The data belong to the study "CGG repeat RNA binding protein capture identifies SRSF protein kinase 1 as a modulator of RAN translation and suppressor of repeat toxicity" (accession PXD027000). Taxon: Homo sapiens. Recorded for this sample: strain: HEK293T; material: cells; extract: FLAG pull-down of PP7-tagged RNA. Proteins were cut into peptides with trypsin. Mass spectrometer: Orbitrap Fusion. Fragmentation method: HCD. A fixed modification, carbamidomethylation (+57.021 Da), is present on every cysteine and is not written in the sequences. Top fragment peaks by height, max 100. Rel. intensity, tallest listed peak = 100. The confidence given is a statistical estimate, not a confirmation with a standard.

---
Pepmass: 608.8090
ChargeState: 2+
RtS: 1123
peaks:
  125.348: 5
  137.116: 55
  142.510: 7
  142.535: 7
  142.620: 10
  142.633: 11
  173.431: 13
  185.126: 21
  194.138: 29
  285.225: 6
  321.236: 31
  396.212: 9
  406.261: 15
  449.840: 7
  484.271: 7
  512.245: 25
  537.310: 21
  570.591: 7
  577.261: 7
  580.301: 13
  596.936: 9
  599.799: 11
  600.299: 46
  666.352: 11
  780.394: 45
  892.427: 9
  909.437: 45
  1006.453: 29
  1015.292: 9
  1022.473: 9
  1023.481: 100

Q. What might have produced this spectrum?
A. GK[Label:13C(6)15N(2)]NENESEK[Label:13C(6)15N(2)]R[Label:13C(6)15N(4)], 99%

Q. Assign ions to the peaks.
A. 1023.481 y(8); 600.299 p-NH3^2+; 909.437 y(7); 780.394 y(6); 321.236 y(2); 1006.453 y(8)-NH3; 194.138 b(2); 512.245 y(8)^2+; 537.310 y(4); 185.126 y(1); 580.301 y(9)^2+; 666.352 y(5); 599.799 p-H2O^2+

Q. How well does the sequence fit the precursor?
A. The computed m/z is 608.8100; the error is therefore -1.6 ppm.

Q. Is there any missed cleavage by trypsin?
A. No missed cleavages.

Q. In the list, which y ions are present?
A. y1, y2, y4, y5, y6, y7, y8 and y9.